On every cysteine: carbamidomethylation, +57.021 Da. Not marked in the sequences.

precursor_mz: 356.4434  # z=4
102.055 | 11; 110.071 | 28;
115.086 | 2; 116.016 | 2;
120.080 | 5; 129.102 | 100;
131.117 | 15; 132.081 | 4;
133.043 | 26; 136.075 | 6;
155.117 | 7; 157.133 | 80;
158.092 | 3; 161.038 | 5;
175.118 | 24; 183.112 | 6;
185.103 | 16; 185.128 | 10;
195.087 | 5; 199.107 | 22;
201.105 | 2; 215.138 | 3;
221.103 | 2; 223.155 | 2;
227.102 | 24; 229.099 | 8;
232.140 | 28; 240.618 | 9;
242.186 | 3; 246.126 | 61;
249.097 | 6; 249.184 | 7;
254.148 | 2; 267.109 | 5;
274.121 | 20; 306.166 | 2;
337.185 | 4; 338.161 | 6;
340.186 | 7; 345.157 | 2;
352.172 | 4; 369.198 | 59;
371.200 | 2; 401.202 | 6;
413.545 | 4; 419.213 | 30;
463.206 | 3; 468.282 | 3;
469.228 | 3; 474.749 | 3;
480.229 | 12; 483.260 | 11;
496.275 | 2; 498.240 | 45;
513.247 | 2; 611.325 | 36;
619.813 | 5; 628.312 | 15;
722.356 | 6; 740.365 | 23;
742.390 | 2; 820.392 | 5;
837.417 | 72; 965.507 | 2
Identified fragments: y(1) at 175.12, y(2) at 232.14, y(3) at 369.20, y(3)^2 at 185.10, y(4) at 498.24, y(5) at 611.33, y(5)^2 at 306.17, y(6) at 740.37, y(7) at 837.42, y(7)^2 at 419.21, y(8) at 965.51, y(8)^2 at 483.26, y(10)^2 at 619.81, y(10)^3 at 413.55, b(2) at 185.13, b(3) at 345.16, y(1)-17 at 158.09, y(3)-17 at 352.17, y(4)-18 at 480.23, y(4)-18^2 at 240.62, y(6)-18 at 722.36, y(7)-17 at 820.39, y(8)-17^2 at 474.75, a(2) at 157.13, internal-HG at 195.09, internal-PE-28 at 199.11, internal-PE at 227.10, internal-LK at 242.19, internal-LC-28 at 246.13, internal-EH-18 at 249.10, internal-EH at 267.11, internal-LC at 274.12, internal-PEI at 340.19, internal-LKPE at 468.28, internal-PEIE at 469.23, imm(E) at 102.06, imm(H) at 110.07, imm(C(cam)) at 133.04
Call: ALCLKPEIEHGR, 75%; alternatively other, 25%
Observed mass: 1421.744 Da

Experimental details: Proteins were cut into peptides with trypsin.